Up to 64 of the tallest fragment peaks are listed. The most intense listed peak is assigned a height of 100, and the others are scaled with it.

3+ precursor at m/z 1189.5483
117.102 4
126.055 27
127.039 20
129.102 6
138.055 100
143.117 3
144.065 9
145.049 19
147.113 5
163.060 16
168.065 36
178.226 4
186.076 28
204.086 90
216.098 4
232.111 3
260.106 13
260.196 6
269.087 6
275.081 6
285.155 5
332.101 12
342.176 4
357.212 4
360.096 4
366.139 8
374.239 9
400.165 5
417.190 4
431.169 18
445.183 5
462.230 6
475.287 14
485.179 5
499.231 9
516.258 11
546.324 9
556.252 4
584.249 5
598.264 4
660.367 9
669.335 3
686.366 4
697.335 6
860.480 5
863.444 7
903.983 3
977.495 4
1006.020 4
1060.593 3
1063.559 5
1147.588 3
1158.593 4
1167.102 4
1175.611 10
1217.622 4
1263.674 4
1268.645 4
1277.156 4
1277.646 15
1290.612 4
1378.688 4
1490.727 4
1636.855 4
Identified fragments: y1 +K at 147.113, y2 +I at 260.196, y3 +N at 374.239, y4 +T at 475.287, y5 +A at 546.324, y6 +N at 660.367, y8 +SI at 860.480, y10 +SL at 1060.593, y15 at 1636.855, y17(2+) +GI at 903.983, b2 +VC(+57.02) at 260.106, b4 +NG at 431.169, b12 at 1290.612, b14 +SL at 1490.727, y1-18 at 129.102, y3-17 at 357.212, y11-17 at 1158.593, b6-17 at 584.249, b7-17 at 697.335, a2 at 232.111, oxonium HexNAc fragment at 138.055, oxonium HexNAc fragment at 144.065, oxonium HexNAc-2H2O at 168.065, oxonium HexNAc-H2O at 186.076, oxonium HexNAc at 204.086, oxonium HexHexNAc at 366.139, Y1(2+) at 1277.156, Y2(2+) at 1378.688, internal TN at 216.098, internal C(+57.02)N at 275.081, internal NGI at 285.155, internal C(+57.02)NG at 332.101, internal NGIG at 342.176, internal C(+57.02)NGI at 445.183
Call: VC(+57.02)NGIGIGEFKDSLSIN(+1216.42)ATNIK
Reliability: probable, 90%
Modifications: carbamidomethylation on C2 and an N-glycan of composition HexNAc2Hex5 on N17
Elemental formula: C147H244N30O69S
Calculated monoisotopic mass: 3565.6227 Da
Intensity explained: 67%
Bonds covered: 12 of 21
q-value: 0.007
Organism: Homo sapiens
Observed mass: 3565.623 Da
Order not fixed by the main ion series: V1-C2, N3-G4, G6-I7, G8-D12, S13-L14, S15-I16

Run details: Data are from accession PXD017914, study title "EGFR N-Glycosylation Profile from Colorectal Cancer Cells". Sample origin: Homo sapiens. Recorded for this sample: material: EGFR immunoprecipitate from colorectal cancer cells (in-gel digest); extract: EGFR immunoprecipitation, ~170 kDa gel band. Proteolysis: trypsin. Which instrument and fragmentation? Orbitrap Fusion and HCD.